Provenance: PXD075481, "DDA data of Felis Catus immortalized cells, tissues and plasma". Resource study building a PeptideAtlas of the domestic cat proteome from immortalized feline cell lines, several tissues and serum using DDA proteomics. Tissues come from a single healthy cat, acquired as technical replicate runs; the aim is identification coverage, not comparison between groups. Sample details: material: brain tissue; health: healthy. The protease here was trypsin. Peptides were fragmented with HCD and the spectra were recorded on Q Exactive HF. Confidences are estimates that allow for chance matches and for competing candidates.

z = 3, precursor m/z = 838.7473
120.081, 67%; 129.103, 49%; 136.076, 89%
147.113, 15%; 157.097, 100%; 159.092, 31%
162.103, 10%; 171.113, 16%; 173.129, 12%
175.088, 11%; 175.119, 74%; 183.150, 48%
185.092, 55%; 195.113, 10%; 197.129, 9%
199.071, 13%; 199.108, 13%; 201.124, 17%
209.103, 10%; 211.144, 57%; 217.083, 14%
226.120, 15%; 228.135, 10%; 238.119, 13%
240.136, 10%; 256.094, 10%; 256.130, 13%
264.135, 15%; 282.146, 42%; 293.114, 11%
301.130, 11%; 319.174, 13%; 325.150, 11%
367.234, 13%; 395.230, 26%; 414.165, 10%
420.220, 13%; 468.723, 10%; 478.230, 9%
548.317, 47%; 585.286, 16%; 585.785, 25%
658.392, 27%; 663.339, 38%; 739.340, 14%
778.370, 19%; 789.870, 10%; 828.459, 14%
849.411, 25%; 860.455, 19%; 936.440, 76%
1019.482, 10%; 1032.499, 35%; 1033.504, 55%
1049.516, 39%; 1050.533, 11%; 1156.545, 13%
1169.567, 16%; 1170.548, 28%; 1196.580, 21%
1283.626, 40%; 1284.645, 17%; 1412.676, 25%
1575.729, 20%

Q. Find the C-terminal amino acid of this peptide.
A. Arginine (R).

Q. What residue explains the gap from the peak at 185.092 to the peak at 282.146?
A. With a residue mass of 97.053, proline (P) matches the gap of 97.054.

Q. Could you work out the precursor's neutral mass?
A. Using (m/z − 1.00728) × 3, the mass is 2513.220 Da.

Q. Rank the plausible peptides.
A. {"SPPLIGSESAYESFLSADDKTSGR": "confident"}

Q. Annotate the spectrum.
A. imm(F) at 120.08, imm(Y) at 136.08, a2 at 157.10, int IG at 171.11, int LS-CO at 173.13, y1 at 175.12, int PL-CO at 183.15, b2 at 185.09, int PP at 195.11, int SE-H2O at 199.07, int LS at 201.12, int PL at 211.14, int SE at 217.08, b3-H2O at 264.14, b3 at 282.15, int YE at 293.11, y3 at 319.17, a4 at 367.23, b4 at 395.23, y4 at 420.22, y9^2+ at 468.72, y5 at 548.32, y6 at 663.34, y7 at 778.37, y8 at 849.41, y9 at 936.44, y10-NH3 at 1032.50, y10 at 1049.52, y22-H2O^2+ at 1156.55, b23^2+ at 1170.55, y11 at 1196.58, y12 at 1283.63, y13 at 1412.68, y14 at 1575.73

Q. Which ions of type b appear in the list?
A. b2, b3, b4 and b23.

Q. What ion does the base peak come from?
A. m/z 157.097 is identified as a2, representing the first 2 residues (SP), charge 1+, minus CO.

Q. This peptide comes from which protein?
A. Microtubule associated protein 1B (MAP1B, A0ABI7Y8G7), residues 1402 to 1425.